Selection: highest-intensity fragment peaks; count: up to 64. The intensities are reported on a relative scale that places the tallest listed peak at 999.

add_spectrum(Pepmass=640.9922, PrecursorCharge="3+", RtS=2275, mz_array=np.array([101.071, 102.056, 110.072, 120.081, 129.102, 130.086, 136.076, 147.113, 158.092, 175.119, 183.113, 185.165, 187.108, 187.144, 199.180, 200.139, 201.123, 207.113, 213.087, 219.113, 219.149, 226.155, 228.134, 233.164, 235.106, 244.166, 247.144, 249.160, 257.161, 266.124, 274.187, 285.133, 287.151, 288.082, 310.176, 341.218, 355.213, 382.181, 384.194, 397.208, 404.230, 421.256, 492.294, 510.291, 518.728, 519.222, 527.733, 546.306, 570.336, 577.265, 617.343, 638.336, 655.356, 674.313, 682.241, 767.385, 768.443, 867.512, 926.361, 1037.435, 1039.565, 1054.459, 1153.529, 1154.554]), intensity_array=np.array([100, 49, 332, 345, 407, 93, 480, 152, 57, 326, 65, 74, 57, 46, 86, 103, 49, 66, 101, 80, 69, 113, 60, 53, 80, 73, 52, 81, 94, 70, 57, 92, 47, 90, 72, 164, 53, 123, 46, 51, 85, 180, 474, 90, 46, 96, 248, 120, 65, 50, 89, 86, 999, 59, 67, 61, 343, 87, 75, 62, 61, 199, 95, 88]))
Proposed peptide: KPFHQEN(+0.98)GDVIYAFVR
Estimated probability: 0.99
Modifications: deamidation on N7 | Calculated monoisotopic mass: 1919.9530 Da | Residues the ladder does not order: K1-P2, F3-Q5, G8-D9
Assignments: 101.071 Q immonium, 102.056 E immonium, 110.072 H immonium, 120.081 F immonium, 136.076 Y immonium, 158.092 y1-NH3+, 175.119 y1+, 207.113 int YA-CO, 219.113 int AF, 219.149 int FV-CO, 226.155 b2+, 235.106 int YA, 247.144 int FV, 257.161 y2-NH3+, 266.124 int HQ, 274.187 y2+, 285.133 int FH, 288.082 int N(+0.98)GD, 355.213 b3-H2O+, 384.194 b6++, 404.230 y3-NH3+, 421.256 y3+, 492.294 y4+, 518.728 b9-H2O++, 519.222 b9-NH3++, 527.733 b9++, 577.265 b10++, 638.336 b5+, 655.356 y5+, 767.385 b6+, 768.443 y6+, 867.512 y7+, 1037.435 b9-NH3+, 1039.565 y9+, 1054.459 b9+, 1153.529 b10+

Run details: The sample material stems from Homo sapiens. Conditions of this sample: material: ejaculated spermatozoa. Proteolysis: trypsin. The data were collected using HCD fragmentation.